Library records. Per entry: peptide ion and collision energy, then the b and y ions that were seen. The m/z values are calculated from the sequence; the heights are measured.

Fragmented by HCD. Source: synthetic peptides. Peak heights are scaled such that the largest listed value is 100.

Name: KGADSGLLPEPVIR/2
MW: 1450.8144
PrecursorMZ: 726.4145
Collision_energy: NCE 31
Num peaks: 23
175.12 14 y1
186.12 2 b2
257.16 7 b3
288.20 2 y2
372.19 24 b4
459.22 5 b5
484.32 34 y4
516.24 5 b6
613.37 2 y5
629.33 20 b7
710.42 100 y6
742.41 40 b8
823.50 36 y7
839.46 1 b9
936.59 9 y8
968.50 11 b10
993.61 19 y9
1080.64 30 y10
1164.63 3 b12
1195.67 11 y11
1266.71 6 y12
1277.71 3 b13
1323.73 23 y13

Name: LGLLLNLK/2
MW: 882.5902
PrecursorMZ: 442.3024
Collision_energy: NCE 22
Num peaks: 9
147.11 10 y1
171.11 37 b2
284.20 38 b3
357.25 40 y6++
374.24 10 y3
487.32 72 y4
600.41 90 y5
713.49 61 y6
770.51 100 y7

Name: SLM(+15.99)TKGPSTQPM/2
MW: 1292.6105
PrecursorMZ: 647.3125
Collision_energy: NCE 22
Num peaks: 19
150.06 1 y1
201.12 2 b2
247.11 100 y2
348.16 2 b3
375.17 2 y3
449.21 2 b4
524.26 7 b10++
547.25 8 y10++
572.79 4 b11++
577.30 3 b5
634.32 2 b6
660.30 2 y6
717.32 5 y7
818.41 2 b8
845.42 3 y8
919.46 7 b9
946.47 6 y9
1047.51 77 b10
1093.50 4 y10

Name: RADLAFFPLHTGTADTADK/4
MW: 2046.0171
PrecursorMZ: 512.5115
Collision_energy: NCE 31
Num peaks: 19
147.11 34 y1
262.14 7 y2
333.18 9 y3
343.17 36 b3
409.54 6 y12+++
434.22 24 y4
456.26 67 b4
508.74 47 y10++
527.29 95 b5
565.28 10 y11++
613.80 100 y12++
663.85 5 b12++
674.36 82 b6
687.34 47 y13++
760.87 7 y14++
778.36 22 y8
879.41 24 y9
1016.46 14 y10
1226.60 7 y12

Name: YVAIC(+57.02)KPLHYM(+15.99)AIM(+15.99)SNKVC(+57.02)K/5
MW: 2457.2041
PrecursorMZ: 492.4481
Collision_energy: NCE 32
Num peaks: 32
136.08 100 Y immonium
147.11 11 y1
263.14 9 b2
307.14 11 y2
334.18 4 b3
406.21 6 y3
441.71 3 y7++
459.55 1 y11+++
498.25 2 y8++
505.24 2 y12+++
533.77 9 y9++
575.28 12 y14+++
575.28 12 b14+++
607.29 3 y10++
607.29 3 b5
617.98 4 y15+++
648.35 2 y5
671.32 12 y16+++
688.82 3 y11++
709.02 2 y17+++
732.70 1 y18+++
735.38 6 y6
735.39 6 b6
757.35 3 y12++
813.89 1 y13++
862.42 6 y14++
862.42 6 b14++
882.42 5 y7
926.47 2 y15++
995.50 1 y8
1006.48 2 y16++
1066.54 1 y9